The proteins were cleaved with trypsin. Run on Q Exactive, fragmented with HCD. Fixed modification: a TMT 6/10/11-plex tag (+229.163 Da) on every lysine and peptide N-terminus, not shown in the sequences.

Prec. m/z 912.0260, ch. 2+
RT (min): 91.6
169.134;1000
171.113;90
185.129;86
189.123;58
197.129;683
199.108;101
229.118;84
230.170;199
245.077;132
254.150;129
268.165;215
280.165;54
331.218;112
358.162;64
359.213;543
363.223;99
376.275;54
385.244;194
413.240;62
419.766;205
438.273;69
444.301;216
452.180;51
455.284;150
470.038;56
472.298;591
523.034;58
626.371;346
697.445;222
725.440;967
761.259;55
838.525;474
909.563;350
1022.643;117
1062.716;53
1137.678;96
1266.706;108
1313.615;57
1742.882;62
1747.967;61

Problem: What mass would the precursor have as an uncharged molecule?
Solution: 1822.037 Da, calculated as (m/z − 1.00728) × 2.

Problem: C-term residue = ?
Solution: Valine, V.

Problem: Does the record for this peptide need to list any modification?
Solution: Negative.

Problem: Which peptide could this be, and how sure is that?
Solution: ELPGVLALDEATPVAV
Match confidence: very high

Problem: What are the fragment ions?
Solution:
169.134: int. PV-CO
171.113: y2-H2O
185.129: int. LA
189.123: y2
197.129: int. PV
199.108: int. TP
229.118: int. LD
230.170: cleaved tag
245.077: int. DE
254.150: int. PGV
268.165: int. LPG
331.218: a1
358.162: int. LDE
359.213: b1
385.244: y4
413.240: int. LALD
438.273: int. PGVLA
444.301: a2
472.298: b2
626.371: b4
697.445: a5
725.440: b5
838.525: b6
909.563: b7
1022.643: b8
1137.678: b9
1266.706: b10